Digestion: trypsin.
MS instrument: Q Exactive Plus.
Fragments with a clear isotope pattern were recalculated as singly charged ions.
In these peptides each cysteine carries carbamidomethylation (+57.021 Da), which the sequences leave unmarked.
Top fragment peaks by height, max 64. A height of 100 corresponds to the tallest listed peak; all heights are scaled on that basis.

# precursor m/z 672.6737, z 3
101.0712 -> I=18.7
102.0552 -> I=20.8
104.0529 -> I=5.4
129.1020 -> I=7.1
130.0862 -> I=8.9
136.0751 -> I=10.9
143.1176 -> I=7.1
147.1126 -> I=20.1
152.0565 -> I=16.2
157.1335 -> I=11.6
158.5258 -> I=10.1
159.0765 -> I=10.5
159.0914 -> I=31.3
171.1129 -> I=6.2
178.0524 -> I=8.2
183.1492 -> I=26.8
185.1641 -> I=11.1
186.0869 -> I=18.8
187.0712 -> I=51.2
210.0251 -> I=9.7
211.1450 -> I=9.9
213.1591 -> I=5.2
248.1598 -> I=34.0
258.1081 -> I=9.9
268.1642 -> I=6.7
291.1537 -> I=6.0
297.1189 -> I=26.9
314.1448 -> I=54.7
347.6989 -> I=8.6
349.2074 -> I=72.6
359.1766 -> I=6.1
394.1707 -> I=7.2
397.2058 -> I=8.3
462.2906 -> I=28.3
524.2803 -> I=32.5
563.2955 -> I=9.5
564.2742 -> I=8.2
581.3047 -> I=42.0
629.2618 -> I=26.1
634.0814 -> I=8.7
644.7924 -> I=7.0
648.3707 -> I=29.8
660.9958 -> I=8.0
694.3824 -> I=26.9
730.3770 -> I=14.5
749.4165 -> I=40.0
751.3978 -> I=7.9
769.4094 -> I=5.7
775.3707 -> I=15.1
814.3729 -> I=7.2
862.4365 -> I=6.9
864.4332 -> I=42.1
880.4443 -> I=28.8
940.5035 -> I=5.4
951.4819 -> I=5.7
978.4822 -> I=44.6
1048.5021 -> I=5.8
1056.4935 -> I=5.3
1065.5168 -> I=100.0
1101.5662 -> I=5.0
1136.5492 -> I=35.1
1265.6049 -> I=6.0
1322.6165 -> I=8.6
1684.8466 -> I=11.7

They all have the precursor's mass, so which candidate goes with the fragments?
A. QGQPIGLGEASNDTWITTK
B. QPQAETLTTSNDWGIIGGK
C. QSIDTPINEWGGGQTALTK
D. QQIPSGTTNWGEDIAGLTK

Choose A, QGQPIGLGEASNDTWITTK.

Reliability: firm, 99%
Peak assignments: 101.0712 (a1), 102.0552 (Imm-E), 129.1020 (y1-18), 130.0862 (y1-17), 143.1176 (int. IG-28), 147.1126 (y1), 159.0765 (int. AS), 159.0914 (Imm-W), 171.1129 (int. IG), 183.1492 (int. PI-28), 186.0869 (b2), 187.0712 (int. GE), 211.1450 (int. PI), 248.1598 (y2), 258.1081 (int. GEA), 268.1642 (int. PIG), 297.1189 (b3-17), 314.1448 (b3), 349.2074 (y3), 394.1707 (b4-17), 462.2906 (y4), 524.2803 (b5), 563.2955 (b6-18), 564.2742 (b6-17), 581.3047 (b6), 648.3707 (y5), 694.3824 (b7), 749.4165 (y6), 751.3978 (b8), 862.4365 (b9-18), 864.4332 (y7), 880.4443 (b9), 951.4819 (b10), 978.4822 (y8), 1048.5021 (y9-17), 1065.5168 (y9), 1136.5492 (y10), 1265.6049 (y11), 1322.6165 (y12), 1684.8466 (y16-18)